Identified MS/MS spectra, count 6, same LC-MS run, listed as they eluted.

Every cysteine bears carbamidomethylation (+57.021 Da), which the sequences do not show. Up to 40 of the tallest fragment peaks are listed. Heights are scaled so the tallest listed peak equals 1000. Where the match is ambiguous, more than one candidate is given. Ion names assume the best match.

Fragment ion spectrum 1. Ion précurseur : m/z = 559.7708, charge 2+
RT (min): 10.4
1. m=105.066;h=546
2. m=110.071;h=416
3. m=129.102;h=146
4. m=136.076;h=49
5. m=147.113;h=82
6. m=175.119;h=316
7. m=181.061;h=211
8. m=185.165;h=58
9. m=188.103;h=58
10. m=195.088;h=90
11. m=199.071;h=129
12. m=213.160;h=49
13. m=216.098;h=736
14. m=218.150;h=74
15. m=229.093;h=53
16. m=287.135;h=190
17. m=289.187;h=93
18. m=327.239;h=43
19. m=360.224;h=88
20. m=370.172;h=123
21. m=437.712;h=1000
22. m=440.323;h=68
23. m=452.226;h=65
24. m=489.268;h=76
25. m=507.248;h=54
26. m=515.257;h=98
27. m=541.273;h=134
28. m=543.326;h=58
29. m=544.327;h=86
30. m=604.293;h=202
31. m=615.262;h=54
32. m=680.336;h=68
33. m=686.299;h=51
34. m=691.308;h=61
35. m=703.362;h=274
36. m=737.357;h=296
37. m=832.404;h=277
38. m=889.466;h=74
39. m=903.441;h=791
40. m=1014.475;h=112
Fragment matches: y1-H2O+ 129.10, y1+ 147.11, a2+ 188.10, b2-NH3+ 199.07, b2+ 216.10, y2+ 218.15, b3+ 287.14, y3+ 289.19, y4+ 360.22, y9++ 452.23, y5+ 489.27, y10-H2O++ 507.25, y6+ 604.29, y7+ 703.36, y8+ 832.40, y9+ 903.44, y10-NH3+ 1014.48
Sequence: SQAEVDEAAAK
Reliability: confident

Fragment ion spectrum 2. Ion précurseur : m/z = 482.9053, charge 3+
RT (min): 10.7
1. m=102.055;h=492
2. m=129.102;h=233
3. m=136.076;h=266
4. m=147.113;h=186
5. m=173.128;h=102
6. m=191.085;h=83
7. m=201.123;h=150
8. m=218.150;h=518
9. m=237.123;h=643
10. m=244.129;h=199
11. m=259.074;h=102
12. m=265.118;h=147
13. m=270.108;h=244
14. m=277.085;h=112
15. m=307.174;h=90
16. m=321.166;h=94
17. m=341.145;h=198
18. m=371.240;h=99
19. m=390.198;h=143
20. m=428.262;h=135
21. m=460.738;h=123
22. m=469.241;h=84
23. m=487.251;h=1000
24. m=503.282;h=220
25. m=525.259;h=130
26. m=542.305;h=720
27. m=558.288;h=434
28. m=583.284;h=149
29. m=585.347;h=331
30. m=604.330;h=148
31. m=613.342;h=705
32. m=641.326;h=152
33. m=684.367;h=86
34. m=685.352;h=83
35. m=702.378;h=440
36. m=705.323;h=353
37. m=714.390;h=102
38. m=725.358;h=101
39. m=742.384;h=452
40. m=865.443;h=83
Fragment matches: immonium E 102.06, y1-H2O+ 129.10, y1+ 147.11, y2-NH3+ 201.12, y2+ 218.15, y5++ 244.13, internal EM(+15.99)-H2O 259.07, internal PGD 270.11, internal EM(+15.99) 277.09, b6++ 307.17, internal APGD 341.15, b3+ 371.24, y4+ 390.20, b4+ 428.26, y5-H2O+ 469.24, y5+ 487.25, b5+ 542.31, y6+ 558.29, a6+ 585.35, b6+ 613.34, y7-CH4SO+ 641.33, y7+ 705.32, a7+ 714.39, b7-NH3+ 725.36, b7+ 742.38
Sequence: RLTGNAEM(+15.99)APGDAK
Reliability: confident

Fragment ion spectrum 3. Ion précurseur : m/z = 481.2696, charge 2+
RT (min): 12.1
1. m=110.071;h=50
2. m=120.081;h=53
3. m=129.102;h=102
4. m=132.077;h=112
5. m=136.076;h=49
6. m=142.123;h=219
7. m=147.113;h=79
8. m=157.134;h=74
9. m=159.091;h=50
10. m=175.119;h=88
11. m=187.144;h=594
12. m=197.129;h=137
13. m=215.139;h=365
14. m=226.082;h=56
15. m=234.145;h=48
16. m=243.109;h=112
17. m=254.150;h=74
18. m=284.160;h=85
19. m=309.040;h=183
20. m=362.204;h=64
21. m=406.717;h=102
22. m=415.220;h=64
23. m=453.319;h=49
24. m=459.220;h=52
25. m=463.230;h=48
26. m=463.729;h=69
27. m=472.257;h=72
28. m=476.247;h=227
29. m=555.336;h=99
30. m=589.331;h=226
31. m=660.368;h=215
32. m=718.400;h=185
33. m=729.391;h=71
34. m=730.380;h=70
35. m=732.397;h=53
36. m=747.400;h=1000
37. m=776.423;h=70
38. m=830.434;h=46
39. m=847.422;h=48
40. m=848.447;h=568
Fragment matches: y1-H2O+ 129.10, y1+ 147.11, a2+ 187.14, b2-H2O+ 197.13, b2+ 215.14, y2+ 234.15, internal NQ 243.11, b3-H2O+ 284.16, y3+ 362.20, y4-NH3+ 459.22, y4+ 476.25, y5+ 589.33, y6+ 660.37, y7-H2O+ 729.39, y7-NH3+ 730.38, y7+ 747.40, y8-H2O+ 830.43, y8+ 848.45
Sequence: ITSALNQSK
Reliability: confident

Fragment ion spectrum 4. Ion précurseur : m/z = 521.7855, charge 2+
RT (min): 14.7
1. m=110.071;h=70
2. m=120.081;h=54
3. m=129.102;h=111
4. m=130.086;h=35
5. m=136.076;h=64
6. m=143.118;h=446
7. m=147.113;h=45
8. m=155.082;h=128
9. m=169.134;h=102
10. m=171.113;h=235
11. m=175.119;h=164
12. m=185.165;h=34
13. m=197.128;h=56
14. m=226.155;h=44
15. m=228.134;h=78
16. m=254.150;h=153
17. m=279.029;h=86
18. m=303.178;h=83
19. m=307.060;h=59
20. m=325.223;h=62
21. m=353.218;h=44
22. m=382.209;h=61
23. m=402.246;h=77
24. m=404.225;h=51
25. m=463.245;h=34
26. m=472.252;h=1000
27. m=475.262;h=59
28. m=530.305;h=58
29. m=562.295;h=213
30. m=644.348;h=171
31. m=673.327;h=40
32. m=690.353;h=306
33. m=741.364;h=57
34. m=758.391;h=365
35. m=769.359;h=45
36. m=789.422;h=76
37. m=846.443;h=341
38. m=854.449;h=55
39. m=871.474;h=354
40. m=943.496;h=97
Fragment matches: internal PG 155.08, a2+ 169.13, y1+ 175.12, b2+ 197.13, a3+ 226.16, internal VQ 228.13, b3+ 254.15, a4+ 325.22, b4+ 353.22, internal PGVQ 382.21, y4+ 404.23, y10-H2O++ 463.25, y10++ 472.25, y5+ 475.26, y6+ 562.30, y7-NH3+ 673.33, y7+ 690.35, y8+ 789.42, y9+ 846.44, y10+ 943.50
Sequence: VPGVQSAGATR
Reliability: confident

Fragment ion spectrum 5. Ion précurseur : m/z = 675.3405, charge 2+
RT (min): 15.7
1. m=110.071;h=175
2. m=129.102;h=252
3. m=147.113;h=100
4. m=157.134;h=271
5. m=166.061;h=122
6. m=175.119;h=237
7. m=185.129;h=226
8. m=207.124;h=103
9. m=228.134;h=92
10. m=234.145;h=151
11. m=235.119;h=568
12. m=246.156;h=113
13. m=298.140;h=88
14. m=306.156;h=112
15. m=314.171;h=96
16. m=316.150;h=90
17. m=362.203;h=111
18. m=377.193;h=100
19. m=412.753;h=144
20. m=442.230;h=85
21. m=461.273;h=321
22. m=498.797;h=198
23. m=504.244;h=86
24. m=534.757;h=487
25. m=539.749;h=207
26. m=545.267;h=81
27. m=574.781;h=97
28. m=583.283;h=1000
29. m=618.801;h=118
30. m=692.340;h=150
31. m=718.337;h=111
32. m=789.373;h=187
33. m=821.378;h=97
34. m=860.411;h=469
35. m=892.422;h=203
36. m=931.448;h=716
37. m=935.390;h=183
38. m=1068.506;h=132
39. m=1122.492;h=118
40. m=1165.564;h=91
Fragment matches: immonium H 110.07, a2+ 157.13, y1+ 175.12, b2+ 185.13, internal PH-CO 207.12, internal PH 235.12, y2+ 246.16, internal APH 306.16, internal APHA 377.19, y4+ 504.24, y10++ 534.76, y11++ 583.28, y12++ 618.80, y6+ 718.34, y7+ 789.37, y8+ 860.41, y9+ 931.45, y10+ 1068.51, y11+ 1165.56
Sequence: IAPHAAAVDEEAR
Reliability: confident

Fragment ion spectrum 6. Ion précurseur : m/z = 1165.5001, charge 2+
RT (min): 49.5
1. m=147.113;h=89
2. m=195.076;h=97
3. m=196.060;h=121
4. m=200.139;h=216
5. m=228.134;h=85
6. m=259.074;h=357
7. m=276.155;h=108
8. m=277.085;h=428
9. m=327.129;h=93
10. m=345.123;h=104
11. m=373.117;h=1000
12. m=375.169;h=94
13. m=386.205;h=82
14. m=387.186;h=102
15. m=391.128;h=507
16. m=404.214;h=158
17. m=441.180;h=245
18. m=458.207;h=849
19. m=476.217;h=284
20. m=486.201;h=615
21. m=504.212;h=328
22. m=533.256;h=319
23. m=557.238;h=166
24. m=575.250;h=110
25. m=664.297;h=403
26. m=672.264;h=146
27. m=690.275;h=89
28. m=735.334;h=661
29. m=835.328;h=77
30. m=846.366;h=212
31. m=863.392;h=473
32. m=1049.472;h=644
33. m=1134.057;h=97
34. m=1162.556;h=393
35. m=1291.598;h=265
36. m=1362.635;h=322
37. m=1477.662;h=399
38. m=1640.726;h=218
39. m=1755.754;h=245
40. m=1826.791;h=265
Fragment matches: y1+ 147.11, internal NI-CO 200.14, internal NI 228.13, b2-H2O+ 259.07, y2+ 276.16, b2+ 277.09, b3-CH4SO+ 327.13, b3-H2O+ 373.12, internal M(+15.99)NI 375.17, y3-H2O+ 386.21, y3-NH3+ 387.19, b3+ 391.13, y3+ 404.21, a4+ 476.22, b4-H2O+ 486.20, b4+ 504.21, y4+ 533.26, b5-H2O+ 557.24, b5+ 575.25, y5+ 664.30, b6-H2O+ 672.26, b6+ 690.28, y6+ 735.33, b7-H2O+ 835.33, y7-NH3+ 846.37, y7+ 863.39, y8+ 1049.47, y9+ 1162.56, y10+ 1291.60, y11+ 1362.64, y12+ 1477.66, y13+ 1640.73, y14+ 1755.75, y15+ 1826.79
Sequence: EM(+15.99)NIADYDAELWQAMEQEK
Reliability: confident

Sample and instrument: Digestion: trypsin. Instrument = Orbitrap Exploris 480; fragmentation = HCD.